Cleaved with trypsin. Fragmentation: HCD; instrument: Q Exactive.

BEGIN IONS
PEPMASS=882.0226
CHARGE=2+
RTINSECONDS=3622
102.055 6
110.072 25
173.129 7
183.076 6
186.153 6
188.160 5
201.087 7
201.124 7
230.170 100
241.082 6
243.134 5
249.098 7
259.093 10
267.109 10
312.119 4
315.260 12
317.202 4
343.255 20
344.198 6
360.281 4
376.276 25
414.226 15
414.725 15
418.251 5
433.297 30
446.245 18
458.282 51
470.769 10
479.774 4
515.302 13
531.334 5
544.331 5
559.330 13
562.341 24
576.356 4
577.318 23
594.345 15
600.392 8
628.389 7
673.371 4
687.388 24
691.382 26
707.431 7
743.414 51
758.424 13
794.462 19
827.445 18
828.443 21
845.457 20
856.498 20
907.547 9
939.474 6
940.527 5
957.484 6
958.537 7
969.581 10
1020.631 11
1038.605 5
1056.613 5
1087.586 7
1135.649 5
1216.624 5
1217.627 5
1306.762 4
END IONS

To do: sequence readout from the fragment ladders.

The precursor's neutral mass is 1762.031 Da, given m/z 882.0226 and charge 2+.

Start at 19.018 (water plus a proton) and follow the y series from the C-terminus:
y1 376.276: +357.258 = K(+229.16)
y ion 594.345: +218.069 = a gap, perhaps A + M(+15.99), or M + S
y ion 707.431: +113.086 = L/I
y ion 794.462: +87.031 = S
y ion 907.547: +113.085 = L/I
y ion 1020.631: +113.084 = L/I
y ion 1135.649: +115.018 = D
From the end of the y ladder to the whole peptide (MH+): 627.39 = an unassigned stretch

The b series goes from the N-terminus, and its starting value is a proton (1.007):
b1 343.255: +342.248 = L/I with the terminal +229.16
b2 458.282: +115.027 = D
b3 515.302: +57.020 = G
b4 628.389: +113.087 = L/I
b5 743.414: +115.025 = D
b6 856.498: +113.084 = L/I
b7 969.581: +113.083 = L/I
b8 1056.613: +87.032 = S
Remainder from the last b ion to MH+ minus water: 688.41 = an unassigned stretch

Together the steps give (+229.16)-LDGLDLLSL[218.069]K(+229.16), with each open stretch written as its mass. L = Leu or Ile.

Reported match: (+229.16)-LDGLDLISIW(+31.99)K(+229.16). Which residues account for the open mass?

- W(+31.99): calculated 218.069, observed 218.069
Total: 1762.028 Da calculated, 1762.031 Da from the precursor.

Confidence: 0.90
Ion assignments:
| m/z | ion |
|---|---|
| 376.276 | y1 |
| 594.345 | y2 |
| 707.431 | y3 |
| 794.462 | y4 |
| 907.547 | y5 |
| 1020.631 | y6 |
| 1135.649 | y7 |
| 343.255 | b1 |
| 458.282 | b2 |
| 515.302 | b3 |
| 628.389 | b4 |
| 743.414 | b5 |
| 856.498 | b6 |
| 969.581 | b7 |
| 1056.613 | b8 |
| 577.318 | y2-NH3 |
| 559.330 | y7-H2O(2+) |
| 1038.605 | b8-H2O |
| 315.260 | a1 |
| 600.392 | a4 |
| 230.170 | cleaved tag |